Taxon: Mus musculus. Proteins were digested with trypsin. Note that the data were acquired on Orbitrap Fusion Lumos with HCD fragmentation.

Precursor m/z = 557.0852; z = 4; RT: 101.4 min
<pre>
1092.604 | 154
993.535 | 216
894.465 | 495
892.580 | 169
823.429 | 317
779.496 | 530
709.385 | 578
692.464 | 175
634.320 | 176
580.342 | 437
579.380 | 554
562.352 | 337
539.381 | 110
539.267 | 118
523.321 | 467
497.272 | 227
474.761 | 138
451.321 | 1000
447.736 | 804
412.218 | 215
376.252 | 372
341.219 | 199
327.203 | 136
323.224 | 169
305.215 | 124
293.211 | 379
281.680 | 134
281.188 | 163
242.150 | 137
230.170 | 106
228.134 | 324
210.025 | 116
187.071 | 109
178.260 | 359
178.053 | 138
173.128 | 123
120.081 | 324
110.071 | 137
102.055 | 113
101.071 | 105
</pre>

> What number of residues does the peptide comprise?
15 residues.

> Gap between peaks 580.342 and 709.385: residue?
The peaks are 129.043 apart, matching glutamate (E) with residue mass 129.043.

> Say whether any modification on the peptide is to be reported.
Yes, as follows: a TMTpro tag on the N-terminus and a TMTpro tag on K15.

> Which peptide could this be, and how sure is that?
(+304.21)-AFGENAVVQLISLQK(+304.21) - 0.99

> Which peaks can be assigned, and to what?
101.071 imm Q | 102.055 imm E | 120.081 imm F | 187.071 internal-GE | 228.134 internal-VQ | 242.150 internal-QL | 281.680 y2-17^2 | 305.215 cleaved tag | 327.203 internal-VVQ | 341.219 internal-VQL | 376.252 b1 | 451.321 y1 | 523.321 b2 | 562.352 y2-17 | 579.380 y2 | 580.342 b3 | 692.464 y3 | 709.385 b4 | 779.496 y4 | 823.429 b5 | 892.580 y5 | 894.465 b6 | 993.535 b7 | 1092.604 b8